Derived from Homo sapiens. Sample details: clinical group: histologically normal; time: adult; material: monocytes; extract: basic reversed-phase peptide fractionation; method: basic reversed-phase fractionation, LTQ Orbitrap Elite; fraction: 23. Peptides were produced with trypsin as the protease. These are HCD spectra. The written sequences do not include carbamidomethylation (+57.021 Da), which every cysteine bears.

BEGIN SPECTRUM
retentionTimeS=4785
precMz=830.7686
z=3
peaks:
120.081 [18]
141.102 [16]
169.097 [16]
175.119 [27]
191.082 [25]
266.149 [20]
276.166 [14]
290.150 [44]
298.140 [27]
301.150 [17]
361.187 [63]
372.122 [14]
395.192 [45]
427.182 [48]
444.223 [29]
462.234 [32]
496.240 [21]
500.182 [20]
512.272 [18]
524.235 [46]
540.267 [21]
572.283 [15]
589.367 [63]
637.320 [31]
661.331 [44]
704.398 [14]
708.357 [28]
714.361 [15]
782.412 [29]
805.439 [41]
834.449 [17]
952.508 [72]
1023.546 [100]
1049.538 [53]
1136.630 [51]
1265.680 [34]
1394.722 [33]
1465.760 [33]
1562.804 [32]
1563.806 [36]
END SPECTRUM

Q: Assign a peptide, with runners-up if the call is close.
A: [+43.0058]-FVATQAAVPPAEELAFTDSLITR
Reliability: confident

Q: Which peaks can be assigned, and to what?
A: immonium F (120.081), int(PA-CO) (141.102), int(PA) (169.097), y1+ (175.119), b1+ (191.082), int(PPA) (266.149), y2+ (276.166), b2+ (290.150), int(PAE) (298.140), int(ATQ) (301.150), b3+ (361.187), int(PPAE) (395.192), int(PAEE) (427.182), b4-H2O+ (444.223), b4+ (462.234), y9++ (512.272), int(PPAEE) (524.235), int(PAEEL) (540.267), b5-H2O+ (572.283), y5+ (589.367), int(PPAEEL) (637.320), b6+ (661.331), y6+ (704.398), b7-H2O+ (714.361), y7+ (805.439), y8+ (952.508), y9+ (1023.546), y10+ (1136.630), y11+ (1265.680), y12+ (1394.722), y13+ (1465.760), y14+ (1562.804), y14+ isotope (1563.806)

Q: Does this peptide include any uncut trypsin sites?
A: No, none.

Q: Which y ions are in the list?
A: y1, y2, y5, y6, y7, y8, y9, y10, y11, y12, y13 and y14.